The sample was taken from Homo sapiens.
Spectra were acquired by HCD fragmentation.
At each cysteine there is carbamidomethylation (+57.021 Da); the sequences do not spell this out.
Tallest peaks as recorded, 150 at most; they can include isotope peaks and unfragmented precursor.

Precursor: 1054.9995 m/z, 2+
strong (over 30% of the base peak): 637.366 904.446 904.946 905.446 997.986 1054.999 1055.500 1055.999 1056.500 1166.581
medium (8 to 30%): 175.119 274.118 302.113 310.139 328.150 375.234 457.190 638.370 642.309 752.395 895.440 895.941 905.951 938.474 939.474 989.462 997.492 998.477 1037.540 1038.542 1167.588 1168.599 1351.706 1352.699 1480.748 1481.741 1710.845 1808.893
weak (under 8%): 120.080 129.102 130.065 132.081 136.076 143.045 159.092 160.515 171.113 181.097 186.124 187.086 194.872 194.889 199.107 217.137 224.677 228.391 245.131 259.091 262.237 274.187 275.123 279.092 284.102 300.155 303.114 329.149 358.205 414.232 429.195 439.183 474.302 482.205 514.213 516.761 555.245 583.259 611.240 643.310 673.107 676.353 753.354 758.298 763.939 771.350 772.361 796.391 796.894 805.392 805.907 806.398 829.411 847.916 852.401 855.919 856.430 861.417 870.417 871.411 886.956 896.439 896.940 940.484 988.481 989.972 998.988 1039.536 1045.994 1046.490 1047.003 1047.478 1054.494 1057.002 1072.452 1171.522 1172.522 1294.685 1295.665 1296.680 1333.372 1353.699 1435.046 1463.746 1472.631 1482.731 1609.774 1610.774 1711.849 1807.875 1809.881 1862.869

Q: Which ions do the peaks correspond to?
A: y1 175.119 | y2 274.187 | y3 375.234 | y4 474.302 | y5 637.366 | y6 752.395 | y7 938.474 | y8 1037.540 | y9 1166.581 | y10 1294.685 | y11 1351.706 | y11^2 676.353 | y12 1480.748 | y13 1609.774 | y13^2 805.392 | y14 1710.845 | y14^2 855.919 | y15 1807.875 | y15^2 904.446 | y16^2 997.492 | b2 302.113 | b6 758.298 | b9 1072.452 | b10 1171.522 | b12 1472.631 | y3-NH3 358.205 | y13-H2O^2 796.391 | y15-H2O^2 895.440 | y16-H2O^2 988.481 | b2-H2O 284.102 | b4-H2O 482.205 | b5-H2O 611.240 | a2 274.118 | p-H2O^2 1045.994 | p^2 1054.999 | internal-PT-CO 171.113 | internal-PT-H2O 181.097 | internal-GK 186.124 | internal-PT 199.107 | internal-EE 259.091 | internal-PTE-H2O 310.139 | internal-PTE 328.150 | internal-GKEV 414.232 | internal-PTEE 457.190 | internal-PTEEG 514.213 | internal-PTEEGK 642.309 | imm Y 136.076 | imm W 159.092 | a2 M+1 275.123 | b2 M+1 303.114 | y5 M+1 638.370 | internal-PTEEGK M+1 643.310 | y13-H2O^2 M+1 796.894 | y15-H2O^2 M+1 895.941 | y15-H2O^2 M+2 896.439 | y15-H2O^2 M+3 896.940 | y15^2 M+1 904.946 | y15^2 M+2 905.446 | y15^2 M+3 905.951 | y7 M+1 939.474 | y7 M+2 940.484 | y16^2 M+1 997.986 | y8 M+1 1038.542 | y8 M+2 1039.536 | p-H2O^2 M+1 1046.490 | p^2 M+1 1055.500 | p^2 M+2 1055.999 | p^2 M+3 1056.500 | y9 M+1 1167.588 | y9 M+2 1168.599 | b10 M+1 1172.522 | y11 M+1 1352.699 | y11 M+2 1353.699 | y12 M+1 1481.741 | y13 M+1 1610.774 | y14 M+1 1711.849 | y15 M+1 1808.893 | y15 M+2 1809.881

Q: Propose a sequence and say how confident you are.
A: DWPTEEGKEVWDYVTVR, probability 99%

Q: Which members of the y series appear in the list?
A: y1, y2, y3, y4, y5, y6, y7, y8, y9, y10, y11, y12, y13, y14, y15 and y16.

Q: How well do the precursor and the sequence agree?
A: Theory gives m/z 1054.9998; the error is then -0.3 ppm.